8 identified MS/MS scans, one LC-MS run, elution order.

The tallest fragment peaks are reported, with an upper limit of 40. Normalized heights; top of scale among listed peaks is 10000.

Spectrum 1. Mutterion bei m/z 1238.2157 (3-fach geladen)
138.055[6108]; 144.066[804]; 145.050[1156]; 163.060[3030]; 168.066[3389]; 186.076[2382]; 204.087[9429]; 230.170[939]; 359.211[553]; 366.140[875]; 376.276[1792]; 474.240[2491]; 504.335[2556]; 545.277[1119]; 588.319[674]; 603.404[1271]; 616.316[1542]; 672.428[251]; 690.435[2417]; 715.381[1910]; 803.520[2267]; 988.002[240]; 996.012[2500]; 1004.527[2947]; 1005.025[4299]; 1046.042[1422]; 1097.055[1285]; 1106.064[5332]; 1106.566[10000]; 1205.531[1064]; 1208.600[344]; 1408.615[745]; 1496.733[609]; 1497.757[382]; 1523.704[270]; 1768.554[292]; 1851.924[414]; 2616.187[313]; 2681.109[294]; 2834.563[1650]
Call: [TMT6plex]-EDAAVN[Glycan:HexNAc2Hex8]C[Carbamidomethyl]TDISVQK[TMT6plex] with an M+2 precursor
Match probability: 90%
Measured neutral mass: 3711.625 Da (M+2 peak)
Peaks accounted for:
376.276: y1
504.335: y2
603.404: y3
690.435: y4
803.520: y5
359.211: b1
474.240: b2
545.277: b3
616.316: b4
715.381: b5
1205.531: b9
672.428: y4-H2O
588.319: a4
138.055: oxonium HexNAc fragment
144.066: oxonium HexNAc fragment
168.066: oxonium HexNAc-2H2O
186.076: oxonium HexNAc-H2O
204.087: oxonium HexNAc
366.140: oxonium HexHexNAc
1004.527: Y0 2+
1106.064: Y1 2+
230.170: tag ion
1005.025: Y0 2+ M+1
1106.566: Y1 2+ M+1

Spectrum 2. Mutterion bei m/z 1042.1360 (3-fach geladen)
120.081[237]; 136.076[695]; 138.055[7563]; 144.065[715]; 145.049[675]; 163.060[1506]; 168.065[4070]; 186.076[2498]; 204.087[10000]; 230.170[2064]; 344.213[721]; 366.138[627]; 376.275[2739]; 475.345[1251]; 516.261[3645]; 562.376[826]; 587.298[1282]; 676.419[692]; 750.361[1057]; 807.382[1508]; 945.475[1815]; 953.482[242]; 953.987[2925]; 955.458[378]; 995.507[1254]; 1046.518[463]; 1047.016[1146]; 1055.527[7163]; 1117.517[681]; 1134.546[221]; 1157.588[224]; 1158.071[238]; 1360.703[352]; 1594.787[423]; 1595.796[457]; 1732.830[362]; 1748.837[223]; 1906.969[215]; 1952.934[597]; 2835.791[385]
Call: [TMT6plex]-NGDAYGFYN[Glycan:HexNAc2Hex5]NSVK[TMT6plex] with an M+1 precursor
Match probability: 90%
Measured neutral mass: 3123.386 Da (M+1 peak)
Peaks accounted for:
376.275: y1
475.345: y2
562.376: y3
676.419: y4
344.213: b1
516.261: b3
587.298: b4
750.361: b5
807.382: b6
1117.517: b8
138.055: oxonium HexNAc fragment
144.065: oxonium HexNAc fragment
168.065: oxonium HexNAc-2H2O
186.076: oxonium HexNAc-H2O
204.087: oxonium HexNAc
366.138: oxonium HexHexNAc
953.987: Y0 2+
1055.527: Y1 2+
1906.969: Y0
120.081: imm F
136.076: imm Y
230.170: tag ion

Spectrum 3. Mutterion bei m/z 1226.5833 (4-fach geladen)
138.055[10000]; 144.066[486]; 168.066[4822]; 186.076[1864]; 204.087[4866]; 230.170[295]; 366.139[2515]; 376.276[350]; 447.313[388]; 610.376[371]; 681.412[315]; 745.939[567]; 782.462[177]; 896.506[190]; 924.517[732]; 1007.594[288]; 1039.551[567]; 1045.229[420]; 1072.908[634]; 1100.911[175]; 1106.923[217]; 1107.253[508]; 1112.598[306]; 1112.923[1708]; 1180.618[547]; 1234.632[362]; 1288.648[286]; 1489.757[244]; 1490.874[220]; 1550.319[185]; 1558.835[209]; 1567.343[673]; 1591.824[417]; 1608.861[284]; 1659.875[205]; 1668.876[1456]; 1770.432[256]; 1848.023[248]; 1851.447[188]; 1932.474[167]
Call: [TMT6plex]-QK[TMT6plex]YELRVDLEDFENNTAYAK[TMT6plex] carrying about 1769 Da of N-glycan of unsettled composition, taking the precursor as the M+1 isotope peak
Match probability: 90%
Measured neutral mass: 4902.304 Da
Peaks accounted for:
376.276: y1
447.313: y2
610.376: y3
681.412: y4
782.462: y5
896.506: y6
1007.594: b4
1490.874: b8
745.939: b8 2+
1848.023: b11
924.517: b11 2+
138.055: oxonium HexNAc fragment
144.066: oxonium HexNAc fragment
168.066: oxonium HexNAc-2H2O
186.076: oxonium HexNAc-H2O
204.087: oxonium HexNAc
366.139: oxonium HexHexNAc
1045.229: Y0 3+
1112.923: Y1 3+
1180.618: Y2 3+
1234.632: Y3 3+
1288.648: Y4 3+
1567.343: Y0 2+
1668.876: Y1 2+
1770.432: Y2 2+
1851.447: Y3 2+
1932.474: Y4 2+
230.170: tag ion

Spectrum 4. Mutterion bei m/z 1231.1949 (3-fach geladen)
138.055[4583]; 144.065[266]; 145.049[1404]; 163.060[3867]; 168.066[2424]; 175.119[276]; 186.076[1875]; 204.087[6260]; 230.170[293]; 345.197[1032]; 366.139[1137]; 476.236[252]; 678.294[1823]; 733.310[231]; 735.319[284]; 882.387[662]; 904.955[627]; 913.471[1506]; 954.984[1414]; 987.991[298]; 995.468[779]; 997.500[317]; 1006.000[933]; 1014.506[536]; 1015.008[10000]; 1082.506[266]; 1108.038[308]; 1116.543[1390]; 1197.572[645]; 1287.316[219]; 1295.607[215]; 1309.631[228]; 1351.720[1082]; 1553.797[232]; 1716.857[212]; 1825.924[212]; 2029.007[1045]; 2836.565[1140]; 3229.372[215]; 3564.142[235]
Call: [TMT6plex]-DMSDGFISN[Glycan:HexNAc2Hex9]LTIQR with an M+1 precursor
Match probability: 90%
Measured neutral mass: 3690.563 Da (M+1 peak)
Peaks accounted for:
175.119: y1
345.197: b1
476.236: b2
678.294: b4
735.319: b5
882.387: b6
995.468: b7
1082.506: b8
1309.631: b10
138.055: oxonium HexNAc fragment
144.065: oxonium HexNAc fragment
168.066: oxonium HexNAc-2H2O
186.076: oxonium HexNAc-H2O
204.087: oxonium HexNAc
366.139: oxonium HexHexNAc
913.471: Y0 2+
1015.008: Y1 2+
1116.543: Y2 2+
1197.572: Y3 2+
1825.924: Y0
2029.007: Y1
230.170: tag ion

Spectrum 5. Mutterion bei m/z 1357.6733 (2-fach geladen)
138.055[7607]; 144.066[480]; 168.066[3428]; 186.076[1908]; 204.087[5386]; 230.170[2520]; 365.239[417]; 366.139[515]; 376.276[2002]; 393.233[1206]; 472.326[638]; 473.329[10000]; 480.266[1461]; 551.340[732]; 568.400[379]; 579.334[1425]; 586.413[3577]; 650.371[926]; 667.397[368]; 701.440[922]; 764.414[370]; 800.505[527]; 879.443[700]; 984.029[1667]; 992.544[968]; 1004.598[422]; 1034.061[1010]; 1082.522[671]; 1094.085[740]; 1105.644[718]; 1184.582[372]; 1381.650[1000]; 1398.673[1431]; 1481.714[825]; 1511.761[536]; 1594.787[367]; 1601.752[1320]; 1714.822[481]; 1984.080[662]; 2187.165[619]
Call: [TMT6plex]-YSVAN[Glycan:HexNAc2Hex2]DTGFVDIPK[TMT6plex]
Match probability: 90%
Error: -1.6 ppm
Measured neutral mass: 2713.332 Da
Peaks accounted for:
376.276: y1
473.329: y2
586.413: y3
701.440: y4
800.505: y5
1004.598: y7
1105.644: y8
393.233: b1
480.266: b2
579.334: b3
650.371: b4
764.414: b5
879.443: b6
1184.582: b9
1398.673: b11
1511.761: b12
568.400: y3-H2O
1381.650: b11-NH3
365.239: a1
551.340: a3
138.055: oxonium HexNAc fragment
144.066: oxonium HexNAc fragment
168.066: oxonium HexNAc-2H2O
186.076: oxonium HexNAc-H2O
204.087: oxonium HexNAc
366.139: oxonium HexHexNAc
992.544: Y0 2+
1094.085: Y1 2+
1984.080: Y0
2187.165: Y1
230.170: tag ion

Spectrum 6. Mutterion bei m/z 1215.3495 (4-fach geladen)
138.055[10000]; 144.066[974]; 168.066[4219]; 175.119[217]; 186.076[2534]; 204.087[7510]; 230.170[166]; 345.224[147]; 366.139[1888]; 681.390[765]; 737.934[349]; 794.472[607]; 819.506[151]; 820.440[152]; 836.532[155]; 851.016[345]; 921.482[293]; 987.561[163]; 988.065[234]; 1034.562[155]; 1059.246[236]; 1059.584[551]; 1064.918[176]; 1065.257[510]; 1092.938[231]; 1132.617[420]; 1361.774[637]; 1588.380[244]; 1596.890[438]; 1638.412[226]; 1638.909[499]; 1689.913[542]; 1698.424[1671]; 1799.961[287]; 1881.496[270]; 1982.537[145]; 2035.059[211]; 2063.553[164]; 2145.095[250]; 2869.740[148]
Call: [TMT6plex]-LSLHRPALEDLLLGSEAN[Glycan:HexNAc5Hex4]LTC[Carbamidomethyl]TLTGLR with an M+2 precursor
Match probability: 90%
Measured neutral mass: 4857.369 Da (M+2 peak)
Peaks accounted for:
175.119: y1
345.224: y3
820.440: y7
921.482: y8
1034.562: y9
836.532: b5
1361.774: b10
681.390: b10 2+
737.934: b11 2+
794.472: b12 2+
851.016: b13 2+
987.561: b16 2+
819.506: b5-NH3
138.055: oxonium HexNAc fragment
144.066: oxonium HexNAc fragment
168.066: oxonium HexNAc-2H2O
186.076: oxonium HexNAc-H2O
204.087: oxonium HexNAc
366.139: oxonium HexHexNAc
1064.918: Y0 3+
1132.617: Y1 3+
1596.890: Y0 2+
1698.424: Y1 2+
1799.961: Y2 2+
230.170: tag ion
988.065: b16 2+ M+1
1065.257: Y0 3+ M+1

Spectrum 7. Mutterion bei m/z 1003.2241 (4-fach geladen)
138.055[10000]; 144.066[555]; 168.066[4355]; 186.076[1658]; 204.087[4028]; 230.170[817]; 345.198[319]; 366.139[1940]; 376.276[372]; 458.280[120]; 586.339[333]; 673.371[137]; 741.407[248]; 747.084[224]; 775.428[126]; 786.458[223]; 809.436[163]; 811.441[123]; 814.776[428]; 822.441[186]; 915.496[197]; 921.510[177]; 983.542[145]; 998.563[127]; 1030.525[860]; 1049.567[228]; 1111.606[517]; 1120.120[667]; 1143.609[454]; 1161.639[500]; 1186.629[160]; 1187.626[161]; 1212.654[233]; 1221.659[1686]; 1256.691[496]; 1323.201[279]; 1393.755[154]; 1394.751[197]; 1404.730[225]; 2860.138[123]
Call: [TMT6plex]-DLQSLEDILHQVENK[TMT6plex] plus an N-glycan near 1769 Da; its composition is open, taking the precursor as the M+2 isotope peak
Match probability: 90%
Measured neutral mass: 4008.867 Da
Peaks accounted for:
376.276: y1
983.542: y6
345.198: b1
458.280: b2
586.339: b3
673.371: b4
786.458: b5
915.496: b6
1030.525: b7
1143.609: b8
1256.691: b9
1393.755: b10
775.428: y11-NH3 2+
138.055: oxonium HexNAc fragment
144.066: oxonium HexNAc fragment
168.066: oxonium HexNAc-2H2O
186.076: oxonium HexNAc-H2O
204.087: oxonium HexNAc
366.139: oxonium HexHexNAc
747.084: Y0 3+
814.776: Y1 3+
1120.120: Y0 2+
1221.659: Y1 2+
1323.201: Y2 2+
230.170: tag ion
1394.751: b10 M+1

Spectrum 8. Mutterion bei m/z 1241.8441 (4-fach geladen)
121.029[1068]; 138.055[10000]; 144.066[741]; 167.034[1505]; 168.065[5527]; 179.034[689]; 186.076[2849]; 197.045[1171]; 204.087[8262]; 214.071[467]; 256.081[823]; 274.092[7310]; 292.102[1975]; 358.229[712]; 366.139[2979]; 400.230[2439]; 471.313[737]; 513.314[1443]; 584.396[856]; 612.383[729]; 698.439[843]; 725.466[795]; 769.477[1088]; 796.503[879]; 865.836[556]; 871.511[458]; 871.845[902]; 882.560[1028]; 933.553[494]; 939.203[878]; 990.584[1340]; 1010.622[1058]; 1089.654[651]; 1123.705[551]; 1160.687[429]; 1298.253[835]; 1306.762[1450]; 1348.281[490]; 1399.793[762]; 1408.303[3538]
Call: [TMT6plex]-QLINALQINNTAVGHALVLPAGR, glycosylated (about 2352 Da of glycan, composition uncertain)
Match probability: 90%
Measured neutral mass: 4963.347 Da
Peaks accounted for:
400.230: y4
513.314: y5
612.383: y6
725.466: y7
796.503: y8
933.553: y9
990.584: y10
1089.654: y11
1160.687: y12
358.229: b1
471.313: b2
584.396: b3
698.439: b4
769.477: b5
882.560: b6
1010.622: b7
1123.705: b8
138.055: oxonium HexNAc fragment
144.066: oxonium HexNAc fragment
168.065: oxonium HexNAc-2H2O
186.076: oxonium HexNAc-H2O
204.087: oxonium HexNAc
274.092: oxonium NeuAc-H2O
292.102: oxonium NeuAc
366.139: oxonium HexHexNAc
871.511: Y0 3+
939.203: Y1 3+
1306.762: Y0 2+
1408.303: Y1 2+
871.845: Y0 3+ M+1

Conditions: The sample was sourced from Homo sapiens. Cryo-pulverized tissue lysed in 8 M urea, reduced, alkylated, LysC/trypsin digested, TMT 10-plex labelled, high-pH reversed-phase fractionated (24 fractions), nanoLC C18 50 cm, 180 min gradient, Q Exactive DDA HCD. Proteins were cut into peptides with trypsin. The instrument in this experiment was Q Exactive; ions were fragmented by HCD.